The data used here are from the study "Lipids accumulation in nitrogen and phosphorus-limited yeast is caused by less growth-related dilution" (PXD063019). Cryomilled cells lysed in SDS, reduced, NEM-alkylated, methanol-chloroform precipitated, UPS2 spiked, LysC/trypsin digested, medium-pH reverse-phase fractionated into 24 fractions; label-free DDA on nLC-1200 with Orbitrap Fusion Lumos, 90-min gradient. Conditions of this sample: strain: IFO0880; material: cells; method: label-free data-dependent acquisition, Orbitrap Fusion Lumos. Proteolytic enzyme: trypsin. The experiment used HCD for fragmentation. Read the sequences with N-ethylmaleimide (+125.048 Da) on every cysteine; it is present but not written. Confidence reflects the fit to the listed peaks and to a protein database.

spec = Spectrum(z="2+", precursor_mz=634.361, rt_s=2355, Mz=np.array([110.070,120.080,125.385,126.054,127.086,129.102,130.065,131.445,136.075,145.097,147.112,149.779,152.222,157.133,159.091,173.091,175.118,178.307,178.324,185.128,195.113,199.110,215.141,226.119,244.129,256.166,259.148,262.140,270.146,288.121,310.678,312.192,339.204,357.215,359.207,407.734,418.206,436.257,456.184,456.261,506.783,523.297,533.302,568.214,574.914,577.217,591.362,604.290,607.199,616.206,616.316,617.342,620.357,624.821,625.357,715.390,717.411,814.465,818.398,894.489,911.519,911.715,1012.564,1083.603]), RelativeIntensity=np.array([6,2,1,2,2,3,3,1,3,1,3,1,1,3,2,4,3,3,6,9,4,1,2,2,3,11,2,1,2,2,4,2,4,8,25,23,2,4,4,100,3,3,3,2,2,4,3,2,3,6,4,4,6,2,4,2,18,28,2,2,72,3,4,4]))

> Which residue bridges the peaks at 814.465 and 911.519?
The match is proline (P): gap 97.054, residue mass 97.053.

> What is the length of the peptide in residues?
Peptide length = 13 residues.

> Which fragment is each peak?
175.118 -> y(1); 523.297 -> y(5); 620.357 -> y(6); 310.678 -> y(6)²⁺; 717.411 -> y(7); 359.207 -> y(7)²⁺; 814.465 -> y(8); 407.734 -> y(8)²⁺; 911.519 -> y(9); 456.261 -> y(9)²⁺; 1012.564 -> y(10); 506.783 -> y(10)²⁺; 1083.603 -> y(11); 185.128 -> b(2); 256.166 -> b(3); 357.215 -> b(4); 894.489 -> y(9)-NH3; 339.204 -> b(4)-H2O; 436.257 -> b(5)-H2O; 533.302 -> b(6)-H2O; 157.133 -> a(2); 625.357 -> precursor-H2O²⁺; 145.097 -> internal AT-CO; 173.091 -> internal AT; 195.113 -> internal PP; 199.110 -> internal TP; 226.119 -> internal AAT-H2O; 244.129 -> internal AAT; 270.146 -> internal ATP

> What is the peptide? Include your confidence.
IAATPPPPPGPPR - confident, 99%

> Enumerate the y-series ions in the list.
y1, y5, y6, y7, y8, y9, y10 and y11.

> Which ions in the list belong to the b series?
b2, b3 and b4.